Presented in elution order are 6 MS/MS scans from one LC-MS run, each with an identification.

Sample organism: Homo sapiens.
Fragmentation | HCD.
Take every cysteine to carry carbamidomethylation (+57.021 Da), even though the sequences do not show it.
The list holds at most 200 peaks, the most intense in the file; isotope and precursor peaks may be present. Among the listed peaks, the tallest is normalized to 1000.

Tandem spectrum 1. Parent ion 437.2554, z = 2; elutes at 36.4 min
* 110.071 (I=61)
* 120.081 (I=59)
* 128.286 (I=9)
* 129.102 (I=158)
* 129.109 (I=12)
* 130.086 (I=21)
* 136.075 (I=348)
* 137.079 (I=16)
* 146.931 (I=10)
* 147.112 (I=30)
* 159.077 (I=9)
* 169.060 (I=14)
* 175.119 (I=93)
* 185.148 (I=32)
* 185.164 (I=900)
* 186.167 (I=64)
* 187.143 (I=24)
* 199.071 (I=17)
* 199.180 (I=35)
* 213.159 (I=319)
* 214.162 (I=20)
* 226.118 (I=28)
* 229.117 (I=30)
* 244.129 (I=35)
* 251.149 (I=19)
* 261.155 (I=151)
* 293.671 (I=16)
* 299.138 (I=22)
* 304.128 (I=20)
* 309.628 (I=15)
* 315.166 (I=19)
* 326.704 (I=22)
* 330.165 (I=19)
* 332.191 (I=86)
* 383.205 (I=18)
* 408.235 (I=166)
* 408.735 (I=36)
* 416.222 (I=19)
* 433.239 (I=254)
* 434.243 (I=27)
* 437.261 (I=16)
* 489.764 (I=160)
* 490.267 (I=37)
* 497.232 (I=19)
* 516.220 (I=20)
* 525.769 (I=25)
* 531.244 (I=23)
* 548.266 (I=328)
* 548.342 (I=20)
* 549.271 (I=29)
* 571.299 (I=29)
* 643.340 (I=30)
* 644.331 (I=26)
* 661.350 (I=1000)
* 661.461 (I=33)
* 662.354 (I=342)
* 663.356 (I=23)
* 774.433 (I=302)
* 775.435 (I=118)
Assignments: 129.102: y1-H2O; 130.086: y1-NH3; 147.112: y1; 185.164: a2; 186.167: a2 iso1; 213.159: b2; 214.162: b2 iso1; 229.117: int. LD; 244.129: y2-NH3; 261.155: y2; 315.166: y3-NH3; 330.165: int. LDT; 332.191: y3; 433.239: y4; 434.243: y4 iso1; 531.244: y5-NH3; 548.266: y5; 549.271: y5 iso1; 643.340: y6-H2O; 661.350: y6; 662.354: y6 iso1; 663.356: y6 iso2; 774.433: y7; 775.435: y7 iso1
Putative peptide: VLLDTANK
P(correct): 0.99

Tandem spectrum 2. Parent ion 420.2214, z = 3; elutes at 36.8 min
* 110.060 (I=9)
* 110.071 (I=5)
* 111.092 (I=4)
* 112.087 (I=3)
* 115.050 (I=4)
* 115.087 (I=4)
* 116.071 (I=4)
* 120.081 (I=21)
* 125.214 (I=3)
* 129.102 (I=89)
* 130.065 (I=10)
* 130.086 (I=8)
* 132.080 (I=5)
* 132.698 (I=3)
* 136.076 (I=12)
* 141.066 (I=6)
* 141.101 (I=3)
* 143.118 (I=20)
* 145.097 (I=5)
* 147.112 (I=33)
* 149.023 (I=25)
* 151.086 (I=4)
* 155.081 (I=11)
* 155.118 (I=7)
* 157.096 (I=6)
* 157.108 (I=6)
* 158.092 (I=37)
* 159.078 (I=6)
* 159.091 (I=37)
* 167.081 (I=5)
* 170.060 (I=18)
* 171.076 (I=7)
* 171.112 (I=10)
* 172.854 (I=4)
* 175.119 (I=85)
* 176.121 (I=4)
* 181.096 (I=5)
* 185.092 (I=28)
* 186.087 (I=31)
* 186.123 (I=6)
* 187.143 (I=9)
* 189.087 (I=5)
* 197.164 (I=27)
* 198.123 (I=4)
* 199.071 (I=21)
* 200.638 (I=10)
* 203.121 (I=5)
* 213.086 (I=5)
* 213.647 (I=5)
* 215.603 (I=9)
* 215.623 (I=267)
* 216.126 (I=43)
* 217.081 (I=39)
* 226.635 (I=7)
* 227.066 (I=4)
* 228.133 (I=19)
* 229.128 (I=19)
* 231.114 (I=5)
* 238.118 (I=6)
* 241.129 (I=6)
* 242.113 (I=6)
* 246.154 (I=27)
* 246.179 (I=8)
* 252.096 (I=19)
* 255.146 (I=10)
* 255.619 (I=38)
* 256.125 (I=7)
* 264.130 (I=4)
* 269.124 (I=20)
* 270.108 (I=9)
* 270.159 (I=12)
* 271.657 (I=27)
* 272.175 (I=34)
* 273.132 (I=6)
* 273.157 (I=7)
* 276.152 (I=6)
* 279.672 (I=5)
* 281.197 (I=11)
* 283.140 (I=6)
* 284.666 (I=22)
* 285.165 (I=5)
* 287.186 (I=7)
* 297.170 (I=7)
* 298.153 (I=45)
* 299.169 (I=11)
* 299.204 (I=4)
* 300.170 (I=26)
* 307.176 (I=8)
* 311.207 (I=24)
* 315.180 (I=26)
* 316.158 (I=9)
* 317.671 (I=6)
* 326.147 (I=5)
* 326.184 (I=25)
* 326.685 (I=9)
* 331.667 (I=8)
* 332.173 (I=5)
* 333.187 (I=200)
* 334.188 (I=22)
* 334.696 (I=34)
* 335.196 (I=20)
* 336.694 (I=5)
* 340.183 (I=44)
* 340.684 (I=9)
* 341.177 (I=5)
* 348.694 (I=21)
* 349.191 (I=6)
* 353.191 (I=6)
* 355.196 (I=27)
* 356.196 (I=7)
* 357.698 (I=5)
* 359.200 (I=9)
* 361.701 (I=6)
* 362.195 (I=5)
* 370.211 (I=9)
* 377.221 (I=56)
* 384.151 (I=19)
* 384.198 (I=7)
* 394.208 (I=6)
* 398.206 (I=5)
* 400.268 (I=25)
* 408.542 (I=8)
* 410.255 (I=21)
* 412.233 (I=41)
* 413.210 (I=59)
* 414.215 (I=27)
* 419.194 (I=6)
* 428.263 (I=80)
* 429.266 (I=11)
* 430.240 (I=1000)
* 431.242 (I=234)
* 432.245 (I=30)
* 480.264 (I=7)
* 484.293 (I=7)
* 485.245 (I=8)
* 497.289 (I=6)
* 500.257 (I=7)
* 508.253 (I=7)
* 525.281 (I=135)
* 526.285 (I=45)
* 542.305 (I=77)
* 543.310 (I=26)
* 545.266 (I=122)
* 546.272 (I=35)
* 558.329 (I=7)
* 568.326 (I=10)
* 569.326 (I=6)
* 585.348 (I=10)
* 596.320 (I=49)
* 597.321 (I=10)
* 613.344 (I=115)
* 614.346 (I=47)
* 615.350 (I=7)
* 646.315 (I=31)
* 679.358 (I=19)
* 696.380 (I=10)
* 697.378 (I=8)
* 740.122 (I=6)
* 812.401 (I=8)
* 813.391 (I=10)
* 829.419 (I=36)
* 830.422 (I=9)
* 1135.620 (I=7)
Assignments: 112.087: imm R-NH3; 141.066: int. SA-H2O; 157.096: int. PS-CO; 157.108: y1-H2O; 158.092: b2++; 159.078: int. SA; 159.091: imm W; 167.081: int. PS-H2O; 175.119: y1; 176.121: y1 iso1; 185.092: int. PS; 186.087: int. NA; 189.087: int. TD-CO; 199.071: int. TD-H2O; 213.086: int. DP; 215.623: y4++; 216.126: y4++ iso1; 217.081: int. TD; 228.133: int. IN; 229.128: y2-NH3; 246.154: y2; 264.130: y5-H2O++; 271.657: b4++; 272.175: int. WI-CO; 287.186: a2; 297.170: b2-H2O; 298.153: b2-NH3; 299.169: int. INA; 300.170: int. WI; 307.176: b5++; 315.180: b2; 316.158: y3-NH3; 333.187: y3; 334.188: y3 iso1; 348.694: b6-H2O++; 349.191: b6-NH3++; 357.698: b6++; 400.268: a3; 410.255: b3-H2O; 412.233: y4-H2O; 413.210: y4-NH3; 414.215: int. WIN; 428.263: b3; 429.266: b3 iso1; 430.240: y4; 431.242: y4 iso1; 432.245: y4 iso2; 525.281: b4-NH3; 526.285: b4-NH3 iso1; 542.305: b4; 543.310: b4 iso1; 545.266: y5; 546.272: y5 iso1; 585.348: a5; 596.320: b5-NH3; 597.321: b5-NH3 iso1; 613.344: b5; 614.346: b5 iso1; 615.350: b5 iso2; 646.315: y6; 696.380: b6-H2O; 697.378: b6-H2O iso1; 812.401: b7-NH3; 813.391: y8-H2O; 829.419: b7; 830.422: b7 iso1
Putative peptide: KWINATDPSAR
P(correct): 0.99

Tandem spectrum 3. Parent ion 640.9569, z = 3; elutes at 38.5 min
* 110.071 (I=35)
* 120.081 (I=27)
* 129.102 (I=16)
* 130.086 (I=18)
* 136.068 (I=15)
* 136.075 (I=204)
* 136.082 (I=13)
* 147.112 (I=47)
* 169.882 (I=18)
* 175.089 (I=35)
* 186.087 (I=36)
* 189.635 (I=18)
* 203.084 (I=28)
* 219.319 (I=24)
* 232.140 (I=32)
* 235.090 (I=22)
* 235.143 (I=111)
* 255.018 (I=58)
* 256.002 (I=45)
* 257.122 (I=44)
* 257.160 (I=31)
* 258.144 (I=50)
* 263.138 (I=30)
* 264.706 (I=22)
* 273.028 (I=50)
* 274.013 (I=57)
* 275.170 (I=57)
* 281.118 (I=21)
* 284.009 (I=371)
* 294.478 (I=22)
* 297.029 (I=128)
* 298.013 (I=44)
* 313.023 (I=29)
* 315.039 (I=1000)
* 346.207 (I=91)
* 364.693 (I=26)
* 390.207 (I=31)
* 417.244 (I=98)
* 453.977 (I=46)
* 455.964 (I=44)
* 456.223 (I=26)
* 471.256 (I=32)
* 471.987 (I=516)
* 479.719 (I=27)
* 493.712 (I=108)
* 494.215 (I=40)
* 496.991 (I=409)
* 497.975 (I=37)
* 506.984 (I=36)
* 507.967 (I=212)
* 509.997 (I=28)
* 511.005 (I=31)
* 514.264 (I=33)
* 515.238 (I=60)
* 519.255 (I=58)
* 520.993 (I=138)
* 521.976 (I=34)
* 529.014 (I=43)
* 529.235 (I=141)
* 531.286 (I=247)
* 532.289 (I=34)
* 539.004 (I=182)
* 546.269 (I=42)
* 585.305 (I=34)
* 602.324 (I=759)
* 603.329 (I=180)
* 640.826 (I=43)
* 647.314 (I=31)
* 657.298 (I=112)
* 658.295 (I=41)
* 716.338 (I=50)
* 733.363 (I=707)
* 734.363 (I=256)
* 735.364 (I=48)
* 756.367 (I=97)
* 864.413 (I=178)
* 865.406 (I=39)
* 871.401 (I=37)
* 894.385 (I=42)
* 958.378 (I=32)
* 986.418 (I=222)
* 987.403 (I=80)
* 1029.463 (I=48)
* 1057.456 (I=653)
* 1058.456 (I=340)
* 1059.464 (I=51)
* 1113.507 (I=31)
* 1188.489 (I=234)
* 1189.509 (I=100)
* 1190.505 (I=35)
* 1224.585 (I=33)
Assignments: 110.071: imm H; 129.102: y1-H2O; 130.086: y1-NH3; 136.075: imm Y; 147.112: y1; 175.089: int. AM-CO; 186.087: int. AN; 203.084: int. AM; 235.143: a2; 257.122: int. ANA; 257.160: y2-H2O; 258.144: y2-NH3; 263.138: b2; 275.170: y2; 346.207: y3; 417.244: y4; 493.712: b8++; 494.215: b8++ iso1; 514.264: y5-NH3; 529.235: b4; 531.286: y5; 532.289: y5 iso1; 585.305: y6-NH3; 602.324: y6; 603.329: y6 iso1; 657.298: b5; 716.338: y7-NH3; 733.363: y7; 734.363: y7 iso1; 735.364: y7 iso2; 756.367: b6; 864.413: y8; 871.401: b7; 986.418: b8; 1029.463: a9; 1057.456: b9; 1058.456: b9 iso1; 1059.464: b9 iso2; 1188.489: b10
Putative peptide: YVEHQVDDAMMANAAQK
P(correct): 0.99

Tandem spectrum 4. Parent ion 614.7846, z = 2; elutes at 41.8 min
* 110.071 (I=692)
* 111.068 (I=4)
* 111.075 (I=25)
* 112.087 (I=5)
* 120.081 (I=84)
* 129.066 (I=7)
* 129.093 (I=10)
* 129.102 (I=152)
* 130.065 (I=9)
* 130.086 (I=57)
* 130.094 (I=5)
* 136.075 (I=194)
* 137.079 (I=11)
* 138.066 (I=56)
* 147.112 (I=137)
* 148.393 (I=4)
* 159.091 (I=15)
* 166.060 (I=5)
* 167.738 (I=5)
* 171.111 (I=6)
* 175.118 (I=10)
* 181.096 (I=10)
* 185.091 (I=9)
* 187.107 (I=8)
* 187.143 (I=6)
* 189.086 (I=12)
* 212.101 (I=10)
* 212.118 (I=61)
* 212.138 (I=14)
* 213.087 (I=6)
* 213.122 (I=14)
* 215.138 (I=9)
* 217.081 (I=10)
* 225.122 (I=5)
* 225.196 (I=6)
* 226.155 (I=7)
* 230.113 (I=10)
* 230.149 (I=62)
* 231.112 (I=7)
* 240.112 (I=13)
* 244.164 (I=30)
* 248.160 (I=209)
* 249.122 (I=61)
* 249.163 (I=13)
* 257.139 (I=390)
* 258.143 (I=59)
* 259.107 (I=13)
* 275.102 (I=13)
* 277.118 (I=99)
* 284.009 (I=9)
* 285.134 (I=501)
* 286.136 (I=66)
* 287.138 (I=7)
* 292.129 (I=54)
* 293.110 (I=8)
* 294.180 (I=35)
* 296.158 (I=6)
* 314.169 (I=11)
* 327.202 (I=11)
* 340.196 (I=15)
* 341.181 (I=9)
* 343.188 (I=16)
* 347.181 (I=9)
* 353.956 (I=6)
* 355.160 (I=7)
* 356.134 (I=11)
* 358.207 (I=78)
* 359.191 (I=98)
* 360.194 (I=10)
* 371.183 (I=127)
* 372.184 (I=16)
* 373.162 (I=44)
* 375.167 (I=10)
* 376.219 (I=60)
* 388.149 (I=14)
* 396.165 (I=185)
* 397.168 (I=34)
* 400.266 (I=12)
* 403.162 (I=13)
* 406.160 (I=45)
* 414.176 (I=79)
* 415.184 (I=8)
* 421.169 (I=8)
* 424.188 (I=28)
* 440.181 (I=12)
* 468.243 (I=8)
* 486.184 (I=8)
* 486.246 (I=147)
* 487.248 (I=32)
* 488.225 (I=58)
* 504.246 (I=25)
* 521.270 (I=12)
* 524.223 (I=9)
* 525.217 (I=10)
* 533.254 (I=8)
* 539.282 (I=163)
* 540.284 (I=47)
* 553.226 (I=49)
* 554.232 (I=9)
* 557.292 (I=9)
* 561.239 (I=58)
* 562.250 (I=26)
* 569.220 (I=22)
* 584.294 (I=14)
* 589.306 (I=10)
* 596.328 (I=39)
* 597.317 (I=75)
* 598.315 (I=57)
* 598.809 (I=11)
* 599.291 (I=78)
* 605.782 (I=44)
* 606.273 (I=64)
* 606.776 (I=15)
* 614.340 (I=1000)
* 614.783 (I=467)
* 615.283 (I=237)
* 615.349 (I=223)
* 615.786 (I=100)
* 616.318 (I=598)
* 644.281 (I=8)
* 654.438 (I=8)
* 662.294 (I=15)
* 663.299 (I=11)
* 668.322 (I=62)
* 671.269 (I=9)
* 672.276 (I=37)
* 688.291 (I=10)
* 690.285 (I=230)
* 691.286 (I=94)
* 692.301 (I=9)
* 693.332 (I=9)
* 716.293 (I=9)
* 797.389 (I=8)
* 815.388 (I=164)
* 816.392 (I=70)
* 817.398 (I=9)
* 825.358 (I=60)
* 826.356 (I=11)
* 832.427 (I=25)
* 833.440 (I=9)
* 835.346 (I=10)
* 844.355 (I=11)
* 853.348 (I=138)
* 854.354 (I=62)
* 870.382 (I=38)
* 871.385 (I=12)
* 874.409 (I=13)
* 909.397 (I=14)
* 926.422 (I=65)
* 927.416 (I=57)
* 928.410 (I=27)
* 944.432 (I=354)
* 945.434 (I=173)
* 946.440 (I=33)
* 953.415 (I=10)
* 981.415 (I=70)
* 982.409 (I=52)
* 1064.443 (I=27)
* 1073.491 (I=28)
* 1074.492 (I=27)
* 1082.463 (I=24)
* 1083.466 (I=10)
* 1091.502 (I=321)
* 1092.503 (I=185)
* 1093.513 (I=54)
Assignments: 110.071: imm H; 111.075: imm H iso1; 120.081: imm F; 129.102: y1-H2O; 130.086: y1-NH3; 136.075: imm Y; 137.079: imm Y iso1; 147.112: y1; 212.101: int. QT-H2O; 230.113: int. QT; 230.149: y2-H2O; 248.160: y2; 249.122: int. FE-CO; 249.163: y2 iso1; 257.139: a2; 258.143: a2 iso1; 259.107: int. FE-H2O; 275.102: int. EY-H2O; 277.118: int. FE; 285.134: b2; 286.136: b2 iso1; 287.138: b2 iso2; 292.129: int. YQ; 293.110: int. EY; 358.207: y3-H2O; 359.191: y3-NH3; 360.194: y3-NH3 iso1; 376.219: y3; 388.149: int. EFE-H2O; 396.165: b3-H2O; 397.168: b3-H2O iso1; 403.162: int. EYQ-H2O; 406.160: int. EFE; 414.176: b3; 421.169: int. EYQ; 424.188: int. FEF; 440.181: int. FEY; 521.270: y4-H2O; 539.282: y4; 540.284: y4 iso1; 553.226: int. FEFE; 554.232: int. FEFE iso1; 561.239: b4; 569.220: int. EFEY; 605.782: parent-H2O++; 606.273: parent-NH3++; 606.776: parent-NH3++ iso1; 614.783: parent++; 615.283: parent++ iso1; 615.786: parent++ iso2; 662.294: a5; 663.299: a5 iso1; 668.322: y5; 672.276: b5-H2O; 690.285: b5; 691.286: b5 iso1; 815.388: y6; 816.392: y6 iso1; 817.398: y6 iso2; 825.358: a6; 826.356: a6 iso1; 835.346: b6-H2O; 853.348: b6; 854.354: b6 iso1; 926.422: y7-H2O; 944.432: y7; 945.434: y7 iso1; 946.440: y7 iso2; 953.415: a7; 981.415: b7; 1064.443: b8-H2O; 1073.491: y8-H2O; 1074.492: y8-H2O iso1; 1082.463: b8; 1083.466: b8 iso1; 1091.502: y8; 1092.503: y8 iso1; 1093.513: y8 iso2
Putative peptide: HFEFEYQTK
P(correct): 0.99

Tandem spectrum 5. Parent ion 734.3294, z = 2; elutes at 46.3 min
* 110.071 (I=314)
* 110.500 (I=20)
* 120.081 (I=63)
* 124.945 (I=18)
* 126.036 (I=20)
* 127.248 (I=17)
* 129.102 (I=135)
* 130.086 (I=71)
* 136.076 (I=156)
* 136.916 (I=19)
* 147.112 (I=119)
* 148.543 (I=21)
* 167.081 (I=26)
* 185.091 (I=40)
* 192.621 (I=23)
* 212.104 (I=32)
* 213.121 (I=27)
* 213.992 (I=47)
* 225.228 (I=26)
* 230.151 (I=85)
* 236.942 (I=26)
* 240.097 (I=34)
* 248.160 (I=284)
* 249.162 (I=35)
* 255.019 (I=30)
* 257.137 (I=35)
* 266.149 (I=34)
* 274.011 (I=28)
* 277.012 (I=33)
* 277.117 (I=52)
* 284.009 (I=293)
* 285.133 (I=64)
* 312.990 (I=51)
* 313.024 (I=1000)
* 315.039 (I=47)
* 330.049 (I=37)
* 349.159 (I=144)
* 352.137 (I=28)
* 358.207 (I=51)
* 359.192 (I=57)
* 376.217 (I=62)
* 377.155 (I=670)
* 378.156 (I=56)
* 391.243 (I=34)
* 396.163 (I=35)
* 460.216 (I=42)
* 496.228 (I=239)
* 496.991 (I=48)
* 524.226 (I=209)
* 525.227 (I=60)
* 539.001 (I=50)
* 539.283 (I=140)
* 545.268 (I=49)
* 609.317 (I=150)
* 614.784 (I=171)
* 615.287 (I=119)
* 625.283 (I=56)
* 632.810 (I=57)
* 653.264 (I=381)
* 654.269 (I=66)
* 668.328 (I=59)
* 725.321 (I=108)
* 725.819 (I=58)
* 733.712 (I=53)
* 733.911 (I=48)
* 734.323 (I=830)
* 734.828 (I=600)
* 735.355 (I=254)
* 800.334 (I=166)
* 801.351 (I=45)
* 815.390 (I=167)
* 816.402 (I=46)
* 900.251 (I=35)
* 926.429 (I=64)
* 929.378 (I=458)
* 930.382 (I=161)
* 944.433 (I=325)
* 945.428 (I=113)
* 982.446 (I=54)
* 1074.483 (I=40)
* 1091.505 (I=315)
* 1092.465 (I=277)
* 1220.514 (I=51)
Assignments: 110.071: imm H; 120.081: imm F; 129.102: y1-H2O; 130.086: y1-NH3; 136.076: imm Y; 147.112: y1; 212.104: a2; 230.151: y2-H2O; 240.097: b2; 248.160: y2; 249.162: y2 iso1; 257.137: int. HF-CO; 277.117: int. FE; 285.133: int. HF; 349.159: a3; 358.207: y3-H2O; 359.192: y3-NH3; 376.217: y3; 377.155: b3; 378.156: b3 iso1; 496.228: a4; 524.226: b4; 525.227: b4 iso1; 539.283: y4; 614.784: y9++; 615.287: y9++ iso1; 653.264: b5; 654.269: b5 iso1; 668.328: y5; 725.321: parent-H2O++; 725.819: parent-H2O++ iso1; 800.334: b6; 815.390: y6; 926.429: y7-H2O; 929.378: b7; 930.382: b7 iso1; 944.433: y7; 945.428: y7 iso1; 1074.483: y8-NH3; 1091.505: y8
Putative peptide: [Gln->pyro-Glu]-QQHFEFEYQTK
P(correct): 0.99

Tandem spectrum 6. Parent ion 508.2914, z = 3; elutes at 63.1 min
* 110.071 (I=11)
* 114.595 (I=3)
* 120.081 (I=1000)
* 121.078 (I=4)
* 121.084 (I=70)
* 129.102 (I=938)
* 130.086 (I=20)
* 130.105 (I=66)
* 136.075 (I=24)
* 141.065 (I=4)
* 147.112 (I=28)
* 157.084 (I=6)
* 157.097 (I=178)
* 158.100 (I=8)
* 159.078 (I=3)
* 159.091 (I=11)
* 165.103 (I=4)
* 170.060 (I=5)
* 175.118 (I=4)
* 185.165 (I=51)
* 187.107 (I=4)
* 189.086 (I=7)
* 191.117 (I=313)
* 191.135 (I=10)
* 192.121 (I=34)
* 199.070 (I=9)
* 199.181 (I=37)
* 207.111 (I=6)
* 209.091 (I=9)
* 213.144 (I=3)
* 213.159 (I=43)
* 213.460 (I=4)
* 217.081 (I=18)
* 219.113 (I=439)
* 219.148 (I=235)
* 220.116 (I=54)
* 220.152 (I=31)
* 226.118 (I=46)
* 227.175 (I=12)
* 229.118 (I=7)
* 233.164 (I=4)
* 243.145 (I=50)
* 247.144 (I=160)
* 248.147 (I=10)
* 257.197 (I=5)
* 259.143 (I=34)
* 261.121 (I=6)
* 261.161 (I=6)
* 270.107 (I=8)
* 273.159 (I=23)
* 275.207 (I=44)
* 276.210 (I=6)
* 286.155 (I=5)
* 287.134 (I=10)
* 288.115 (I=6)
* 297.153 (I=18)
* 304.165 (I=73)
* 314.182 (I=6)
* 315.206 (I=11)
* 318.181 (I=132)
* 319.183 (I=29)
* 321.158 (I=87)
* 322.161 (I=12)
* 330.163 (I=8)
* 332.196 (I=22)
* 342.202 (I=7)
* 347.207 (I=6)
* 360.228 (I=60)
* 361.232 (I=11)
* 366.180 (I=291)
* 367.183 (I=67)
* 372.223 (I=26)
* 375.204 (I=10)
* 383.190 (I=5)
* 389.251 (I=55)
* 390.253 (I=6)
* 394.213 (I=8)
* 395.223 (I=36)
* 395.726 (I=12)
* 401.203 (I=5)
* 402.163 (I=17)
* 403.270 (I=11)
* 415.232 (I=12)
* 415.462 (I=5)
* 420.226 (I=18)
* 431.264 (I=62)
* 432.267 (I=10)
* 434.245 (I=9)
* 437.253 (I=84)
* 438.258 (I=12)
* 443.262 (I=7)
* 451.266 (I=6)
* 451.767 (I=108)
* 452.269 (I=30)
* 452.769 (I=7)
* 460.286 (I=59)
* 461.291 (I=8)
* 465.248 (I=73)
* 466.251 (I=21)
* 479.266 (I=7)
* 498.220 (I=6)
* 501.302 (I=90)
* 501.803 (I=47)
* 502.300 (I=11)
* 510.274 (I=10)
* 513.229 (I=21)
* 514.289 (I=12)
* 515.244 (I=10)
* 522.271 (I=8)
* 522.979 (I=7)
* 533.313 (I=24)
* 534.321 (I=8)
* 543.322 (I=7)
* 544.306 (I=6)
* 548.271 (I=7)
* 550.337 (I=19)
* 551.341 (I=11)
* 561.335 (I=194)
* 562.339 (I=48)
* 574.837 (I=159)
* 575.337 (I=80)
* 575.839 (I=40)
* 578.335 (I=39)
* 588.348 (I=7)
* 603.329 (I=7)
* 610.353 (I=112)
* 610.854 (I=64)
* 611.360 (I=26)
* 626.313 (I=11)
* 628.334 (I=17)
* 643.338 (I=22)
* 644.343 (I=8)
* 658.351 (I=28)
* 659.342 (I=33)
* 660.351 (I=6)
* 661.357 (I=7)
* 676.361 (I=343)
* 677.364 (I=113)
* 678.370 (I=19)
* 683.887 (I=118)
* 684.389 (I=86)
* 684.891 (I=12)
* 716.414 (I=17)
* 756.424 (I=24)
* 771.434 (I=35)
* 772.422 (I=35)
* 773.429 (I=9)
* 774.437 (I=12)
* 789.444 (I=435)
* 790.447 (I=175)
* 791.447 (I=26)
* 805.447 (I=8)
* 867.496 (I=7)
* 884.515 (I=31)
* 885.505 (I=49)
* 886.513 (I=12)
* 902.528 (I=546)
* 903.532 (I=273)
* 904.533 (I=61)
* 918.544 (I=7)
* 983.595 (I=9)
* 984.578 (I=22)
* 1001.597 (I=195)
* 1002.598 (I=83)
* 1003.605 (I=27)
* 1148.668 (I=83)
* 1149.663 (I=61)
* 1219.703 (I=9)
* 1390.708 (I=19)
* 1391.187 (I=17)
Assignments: 120.081: imm F; 121.084: imm F iso1; 129.102: a2; 130.086: y1-NH3; 130.105: a2 iso1; 147.112: y1; 157.097: b2; 158.100: b2 iso1; 185.165: int. VL-CO; 189.086: int. DT-CO; 191.117: int. FA-CO; 192.121: int. FA-CO iso1; 199.070: int. DT-H2O; 199.181: int. LL-CO; 213.159: int. VL; 217.081: int. DT; 219.113: int. FA; 219.148: int. VF-CO; 220.116: int. FA iso1; 220.152: int. VF-CO iso1; 227.175: int. LL; 229.118: int. LD; 243.145: int. NK; 247.144: int. VF; 248.147: int. VF iso1; 257.197: y2-H2O; 275.207: y2; 276.210: y2 iso1; 286.155: b3-H2O; 287.134: int. TAN; 304.165: b3; 314.182: int. ANK; 318.181: int. VFA; 319.183: int. VFA iso1; 330.163: int. LDT; 342.202: int. LLD; 347.207: a4; 360.228: int. FVL; 361.232: int. FVL iso1; 366.180: int. FAF; 367.183: int. FAF iso1; 372.223: y3-NH3; 375.204: b4; 389.251: y3; 390.253: y3 iso1; 395.223: y7++; 395.726: y7++ iso1; 401.203: int. LDTA; 402.163: int. DTAN; 415.232: int. TANK; 431.264: int. AFVL; 432.267: int. AFVL iso1; 443.262: y4-NH3; 451.767: y8++; 452.269: y8++ iso1; 452.769: y8++ iso2; 460.286: y4; 461.291: y4 iso1; 465.248: int. VFAF; 466.251: int. VFAF iso1; 501.302: y9++; 501.803: y9++ iso1; 502.300: y9++ iso2; 522.271: b5; 543.322: y5-H2O; 544.306: y5-NH3; 561.335: y5; 562.339: y5 iso1; 574.837: y10++; 575.337: y10++ iso1; 575.839: y10++ iso2; 603.329: b6-H2O; 610.353: y11++; 610.854: y11++ iso1; 611.360: y11++ iso2; 658.351: y6-H2O; 676.361: y6; 677.364: y6 iso1; 678.370: y6 iso2; 683.887: y12++; 684.389: y12++ iso1; 684.891: y12++ iso2; 716.414: b7-H2O; 771.434: y7-H2O; 772.422: y7-NH3; 773.429: y7-NH3 iso1; 789.444: y7; 790.447: y7 iso1; 791.447: y7 iso2; 884.515: y8-H2O; 885.505: y8-NH3; 886.513: y8-NH3 iso1; 902.528: y8; 903.532: y8 iso1; 904.533: y8 iso2; 983.595: y9-H2O; 984.578: y9-NH3; 1001.597: y9; 1002.598: y9 iso1; 1003.605: y9 iso2; 1148.668: y10; 1149.663: y10 iso1; 1219.703: y11
Putative peptide: GVFAFVLLDTANKK
P(correct): 0.99